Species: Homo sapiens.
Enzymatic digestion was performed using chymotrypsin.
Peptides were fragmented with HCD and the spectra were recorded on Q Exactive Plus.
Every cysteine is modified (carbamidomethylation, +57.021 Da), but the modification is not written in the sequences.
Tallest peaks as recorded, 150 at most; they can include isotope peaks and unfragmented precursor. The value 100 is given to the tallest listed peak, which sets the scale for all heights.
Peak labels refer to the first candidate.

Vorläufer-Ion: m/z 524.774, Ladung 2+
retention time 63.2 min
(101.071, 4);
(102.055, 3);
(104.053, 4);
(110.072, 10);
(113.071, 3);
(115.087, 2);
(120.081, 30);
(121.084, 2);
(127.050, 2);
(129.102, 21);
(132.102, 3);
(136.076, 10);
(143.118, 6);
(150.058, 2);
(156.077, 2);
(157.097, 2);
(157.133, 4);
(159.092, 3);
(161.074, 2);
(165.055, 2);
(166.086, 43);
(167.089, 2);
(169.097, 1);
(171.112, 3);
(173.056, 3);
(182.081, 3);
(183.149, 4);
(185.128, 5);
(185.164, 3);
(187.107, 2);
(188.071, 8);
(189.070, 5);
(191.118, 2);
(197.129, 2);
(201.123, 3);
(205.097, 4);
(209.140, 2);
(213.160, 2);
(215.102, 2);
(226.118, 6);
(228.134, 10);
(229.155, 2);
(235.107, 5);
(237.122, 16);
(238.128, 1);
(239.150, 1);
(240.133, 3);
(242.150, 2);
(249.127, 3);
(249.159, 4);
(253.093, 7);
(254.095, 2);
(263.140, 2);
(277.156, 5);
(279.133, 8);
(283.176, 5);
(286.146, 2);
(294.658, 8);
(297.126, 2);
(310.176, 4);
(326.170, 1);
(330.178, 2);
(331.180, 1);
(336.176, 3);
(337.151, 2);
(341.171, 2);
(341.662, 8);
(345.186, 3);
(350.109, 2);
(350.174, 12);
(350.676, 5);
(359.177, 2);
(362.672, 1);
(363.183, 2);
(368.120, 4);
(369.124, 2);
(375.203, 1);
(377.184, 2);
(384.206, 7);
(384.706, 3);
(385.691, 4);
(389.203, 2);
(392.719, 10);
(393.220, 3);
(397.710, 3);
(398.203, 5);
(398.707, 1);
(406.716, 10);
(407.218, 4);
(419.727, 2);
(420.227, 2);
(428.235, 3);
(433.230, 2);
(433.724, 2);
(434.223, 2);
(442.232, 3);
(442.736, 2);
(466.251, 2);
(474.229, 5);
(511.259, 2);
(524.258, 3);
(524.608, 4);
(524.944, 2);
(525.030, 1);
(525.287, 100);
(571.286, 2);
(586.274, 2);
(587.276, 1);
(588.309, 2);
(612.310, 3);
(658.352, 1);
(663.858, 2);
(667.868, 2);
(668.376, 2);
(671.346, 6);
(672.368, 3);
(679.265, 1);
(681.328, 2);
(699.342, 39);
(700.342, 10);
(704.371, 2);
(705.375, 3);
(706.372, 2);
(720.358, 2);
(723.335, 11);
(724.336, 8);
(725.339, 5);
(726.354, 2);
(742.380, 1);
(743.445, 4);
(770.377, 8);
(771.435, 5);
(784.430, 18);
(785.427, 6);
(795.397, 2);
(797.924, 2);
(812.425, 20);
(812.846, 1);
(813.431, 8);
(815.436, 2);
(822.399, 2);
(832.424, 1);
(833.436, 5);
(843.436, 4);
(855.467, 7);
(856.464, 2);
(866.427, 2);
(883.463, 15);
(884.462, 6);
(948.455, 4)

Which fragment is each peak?
101.071 → immonium Q
102.055 → immonium E
120.081 → immonium F
121.084 → immonium F 13C
166.086 → y1+
167.089 → y1+ 13C
237.122 → y2+
238.128 → y2+ 13C
286.146 → b5++
341.171 → b6-H2O++
341.662 → b6-NH3++
345.186 → b3+
350.174 → b6++
350.676 → b6++ 13C
397.710 → b7-H2O++
398.203 → b7-NH3++
398.707 → b7-NH3++ 13C
406.716 → b7++
407.218 → b7++ 13C
433.230 → b8-H2O++
433.724 → b8-NH3++
434.223 → b8-NH3++ 13C
442.232 → b8++
442.736 → b8++ 13C
474.229 → b4+
511.259 → REPQ internal
571.286 → b5+
671.346 → a6+
681.328 → b6-H2O+
699.342 → b6+
700.342 → b6+ 13C
784.430 → a7+
785.427 → a7+ 13C
795.397 → b7-NH3+
812.425 → b7+
813.431 → b7+ 13C
843.436 → y7-NH3+
855.467 → a8+
856.464 → a8+ 13C
866.427 → b8-NH3+
883.463 → b8+
884.462 → b8+ 13C

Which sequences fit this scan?
STREPQLAF
Posterior probability: 99%
Could also be: none close

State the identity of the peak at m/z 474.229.
m/z 474.229 is identified as b4+, representing the first 4 residues (STRE), charge 1+.

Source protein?
26S proteasome non-ATPase regulatory subunit 3 (PSMD3, O43242), residues 468 to 476.